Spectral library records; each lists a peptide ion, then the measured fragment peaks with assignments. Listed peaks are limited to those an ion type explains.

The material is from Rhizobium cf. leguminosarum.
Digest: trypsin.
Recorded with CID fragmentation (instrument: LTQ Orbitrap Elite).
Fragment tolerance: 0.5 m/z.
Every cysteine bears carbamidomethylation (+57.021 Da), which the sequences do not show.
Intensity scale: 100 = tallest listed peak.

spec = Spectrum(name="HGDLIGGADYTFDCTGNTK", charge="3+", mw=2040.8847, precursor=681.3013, peakList=[(401.1, 12, "y4-H2O"), (419.1, 24, "y4"), (471.6, 29, "y8++"), (500.2, 12, "b10++"), (520.2, 23, "y5"), (522.1, 16, "y9++"), (541.6, 33, "b11-H2O++"), (550.7, 100, "b11++"), (593.2, 12, "b6"), (603.9, 18, "y10++"), (615.2, 86, "b12-H2O++"), (624.2, 29, "b12++"), (650.3, 11, "b7"), (721.3, 38, "b8"), (777.2, 40, "y7-H2O"), (795.2, 53, "y7"), (796.2, 17, "y7 M+1"), (812.7, 31, "b15++"), (831.8, 26, "b16-H2O++"), (836.3, 76, "b9"), (840.8, 46, "b16++"), (898.2, 91, "b17++"), (924.3, 41, "y8-H2O or y17++"), (942.4, 60, "y8"), (943.3, 29, "y8 M+1"), (948.3, 57, "b18++"), (1026.4, 23, "y9-NH3"), (1043.4, 17, "y9"), (1100.5, 32, "b11"), (1101.4, 13, "b11 M+1")])
ID confidence: confident

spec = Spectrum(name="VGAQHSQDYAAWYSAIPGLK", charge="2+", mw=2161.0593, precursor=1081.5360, peakList=[(414.1, 70, "y4"), (415.1, 15, "y4 M+1"), (493.2, 10, "b5"), (527.2, 9, "y5"), (580.2, 6, "b6"), (685.3, 14, "y7"), (686.3, 4, "y7 M+1"), (708.3, 5, "b7"), (805.3, 5, "b8-H2O"), (806.4, 5, "b8-NH3"), (823.3, 28, "b8"), (824.3, 8, "b8 M+1"), (848.4, 20, "y8"), (849.4, 11, "y8 M+1"), (904.4, 18, "y16++"), (958.5, 8, "a9"), (986.4, 16, "b9"), (987.4, 7, "b9 M+1"), (1034.5, 24, "y9"), (1035.4, 10, "y9 M+1"), (1057.4, 19, "b10"), (1058.5, 10, "b10 M+1"), (1072.5, 5, "precursor-H2O++"), (1105.5, 16, "y10"), (1106.6, 10, "y10 M+1"), (1110.6, 4, "b11-H2O"), (1128.5, 27, "b11"), (1129.5, 18, "b11 M+1"), (1176.6, 15, "y11"), (1177.6, 13, "y11 M+1"), (1314.6, 28, "b12"), (1315.5, 20, "b12 M+1"), (1339.7, 33, "y12"), (1340.7, 26, "y12 M+1"), (1454.7, 12, "y13"), (1455.7, 13, "y13 M+1"), (1477.6, 16, "b13"), (1478.6, 13, "b13 M+1"), (1564.7, 6, "b14"), (1565.6, 7, "y14-NH3"), (1566.8, 4, "y14-NH3 M+1"), (1582.8, 9, "y14"), (1617.8, 7, "b15-H2O"), (1635.8, 12, "b15"), (1636.7, 12, "b15 M+1"), (1669.8, 21, "y15"), (1670.8, 21, "y15 M+1"), (1720.8, 5, "a16"), (1730.8, 10, "b16-H2O"), (1731.8, 13, "b16-NH3"), (1732.8, 7, "b16-NH3 M+1"), (1748.8, 100, "b16"), (1749.8, 93, "b16 M+1"), (1788.9, 7, "y16-H2O"), (1806.9, 7, "y16"), (1807.9, 6, "y16 M+1")])
ID confidence: confident

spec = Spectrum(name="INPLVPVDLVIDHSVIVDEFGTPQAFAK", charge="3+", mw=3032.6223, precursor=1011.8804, peakList=[(537.2, 8, "b5"), (661.1, 10, "y6"), (762.3, 8, "y7"), (819.3, 19, "y8"), (820.3, 9, "y8 M+1"), (936.5, 45, "y26+++"), (966.4, 7, "y9"), (1095.4, 4, "y10"), (1108.4, 18, "b20++"), (1136.3, 8, "b21++"), (1187.4, 11, "b22++"), (1210.4, 10, "y11"), (1211.4, 4, "y11 M+1"), (1240.5, 10, "y23-NH3++ or y23-H2O++"), (1249.4, 100, "y23++"), (1299.0, 19, "y24++"), (1299.4, 16, "b24++"), (1309.5, 6, "y12"), (1310.5, 3, "y12 M+1"), (1404.0, 58, "y26++"), (1404.5, 46, "y13-H2O"), (1409.0, 12, "b26++"), (1422.6, 6, "y13"), (1423.6, 4, "y13 M+1")])
ID confidence: confident